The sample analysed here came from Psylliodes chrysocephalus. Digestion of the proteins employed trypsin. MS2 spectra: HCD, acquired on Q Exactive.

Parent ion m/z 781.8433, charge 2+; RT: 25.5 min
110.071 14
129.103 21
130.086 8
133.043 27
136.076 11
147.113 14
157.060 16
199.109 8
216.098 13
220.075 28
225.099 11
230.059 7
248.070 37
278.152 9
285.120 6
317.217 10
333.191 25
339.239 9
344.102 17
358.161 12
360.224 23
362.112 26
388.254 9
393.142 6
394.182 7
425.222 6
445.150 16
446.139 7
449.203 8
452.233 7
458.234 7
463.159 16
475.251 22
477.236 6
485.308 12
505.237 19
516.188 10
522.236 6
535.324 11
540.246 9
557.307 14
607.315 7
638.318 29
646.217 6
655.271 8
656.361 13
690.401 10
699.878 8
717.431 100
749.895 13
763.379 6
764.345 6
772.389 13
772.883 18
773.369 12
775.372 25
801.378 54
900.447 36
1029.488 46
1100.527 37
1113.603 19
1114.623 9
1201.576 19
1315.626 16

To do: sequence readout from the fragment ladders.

Taking the precursor at m/z 781.8433 with its charge of 2+, we get a neutral mass of 1561.672 Da.

In the y series, reading runs from the C-terminus and begins at water plus a proton (19.018):
y1 147.113: +128.095 = K
y3 360.224: +213.111 = a gap that fits G + R, or N + V (order open)
y4 475.251: +115.027 = D
y5 638.318: +163.067 = Y
y6 801.378: +163.060 = Y
y7 900.447: +99.069 = V
y8 1029.488: +129.041 = E
y9 1100.527: +71.039 = A
y10 1201.576: +101.049 = T
y11 1315.626: +114.050 = N
Step from the final y ion to the whole peptide (MH+): 247.05 = a gap that fits C(+57.02) + S (order open)

Starting from a proton (1.007), the b series reads from the N-terminus:
b2 248.070: +247.063 = a gap that fits C(+57.02) + S (order open)
b3 362.112: +114.042 = N
b4 463.159: +101.047 = T

That gives {247.063}NTAEVYYD{213.111}K; these steps do not settle the rest.

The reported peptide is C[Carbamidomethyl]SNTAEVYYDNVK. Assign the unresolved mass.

C[Carbamidomethyl]S weighs 247.063, for the gap of 247.063.
NV weighs 213.111, for the gap of 213.111.
Its calculated mass is 1561.672 Da, and the precursor gives 1561.672.

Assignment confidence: very strong, 99%
Labelled peaks: y6 801.378 | y8 1029.488 | y9 1100.527 | b2 248.070 | y7 900.447 | y5 638.318 | a2 220.075 | a1 133.043 | b3 362.112 | y3 360.224 | y4 475.251 | y1-H2O 129.103 | y10 1201.576 | b3-H2O 344.102 | b4 463.159 | y11 1315.626 | b4-H2O 445.150 | y1 147.113 | int(NT) 216.098 | imm. Y 136.076 | b5-H2O 516.188 | y1-NH3 130.086 | b4-NH3 446.139 | b2-H2O 230.059 | int(YDN) 393.142 | b6-NH3 646.217